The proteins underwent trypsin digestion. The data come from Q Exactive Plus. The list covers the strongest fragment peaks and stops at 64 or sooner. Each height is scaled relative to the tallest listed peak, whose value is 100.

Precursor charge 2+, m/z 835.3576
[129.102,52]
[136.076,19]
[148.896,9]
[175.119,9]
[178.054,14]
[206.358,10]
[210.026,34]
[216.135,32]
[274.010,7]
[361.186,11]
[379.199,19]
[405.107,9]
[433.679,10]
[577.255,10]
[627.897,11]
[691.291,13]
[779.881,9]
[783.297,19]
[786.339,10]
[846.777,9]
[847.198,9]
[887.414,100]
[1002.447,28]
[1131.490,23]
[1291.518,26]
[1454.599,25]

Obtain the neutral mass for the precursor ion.
The value is 1668.701 Da, the product of (m/z − 1.00728) and 2.

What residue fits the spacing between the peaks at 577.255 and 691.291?
The spacing of 114.036 matches asparagine (N), whose residue mass is 114.043.

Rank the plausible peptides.
SKYC(+57.02)EDPVNC(+57.02)NQR
Est. probability: 99%

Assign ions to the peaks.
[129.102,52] ?
[136.076,19] immonium Y
[148.896,9] ?
[175.119,9] y1
[178.054,14] ?
[206.358,10] ?
[210.026,34] ?
[216.135,32] b2
[274.010,7] ?
[361.186,11] b3-H2O
[379.199,19] b3
[405.107,9] int C(+57.02)ED
[433.679,10] ?
[577.255,10] y4
[627.897,11] ?
[691.291,13] y5
[779.881,9] ?
[783.297,19] b6
[786.339,10] ?
[846.777,9] ?
[847.198,9] ?
[887.414,100] y7
[1002.447,28] y8
[1131.490,23] y9
[1291.518,26] y10
[1454.599,25] y11